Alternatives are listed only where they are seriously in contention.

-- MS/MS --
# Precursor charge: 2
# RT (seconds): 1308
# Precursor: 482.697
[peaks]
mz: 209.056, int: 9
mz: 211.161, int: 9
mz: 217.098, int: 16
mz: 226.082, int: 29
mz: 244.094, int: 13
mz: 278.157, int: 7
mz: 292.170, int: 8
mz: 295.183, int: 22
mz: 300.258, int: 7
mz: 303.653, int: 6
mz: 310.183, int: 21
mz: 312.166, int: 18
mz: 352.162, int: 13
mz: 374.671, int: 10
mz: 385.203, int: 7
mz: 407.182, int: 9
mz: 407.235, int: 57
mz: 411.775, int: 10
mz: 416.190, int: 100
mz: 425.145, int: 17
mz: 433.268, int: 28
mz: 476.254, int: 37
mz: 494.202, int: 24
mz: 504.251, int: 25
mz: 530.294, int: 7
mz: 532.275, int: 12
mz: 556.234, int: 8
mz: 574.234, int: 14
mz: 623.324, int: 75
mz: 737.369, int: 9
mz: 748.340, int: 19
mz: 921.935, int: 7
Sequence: ENFS(ph)PER(+6) (prob. 0.99)
Mods: phosphorylation on S4 and a heavy SILAC label on R7
Molecular formula: C31[13C]6H56N11O17P
Monoisotopic mass: 963.3795 Da
Backbone bonds with an ion: 4 of 6
Measured neutral mass: 963.379 Da
Residues the ladder does not order: E1-N2, E6-R7
Peak identities:
y2	310.183
y3	407.235
y4	574.234
b2	244.094
y2-H2O	292.170
y4-H3PO4	476.254
y5-H3PO4	623.324
y5-H3PO4^2	312.166
y6-H3PO4	737.369
b2-H2O	226.082

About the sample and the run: Species sampled: Homo sapiens. Experimental condition: strain: Jurkat (CD22BBz CAR clone) co-incubated with NALM6; material: cells; time: 15 min co-incubation; extract: phosphopeptides (TiO2 and Fe-NTA enrichment); fraction: high pH fraction 5. Digestion: trypsin. Fragment spectra were generated by HCD and measured on Q Exactive HF-X.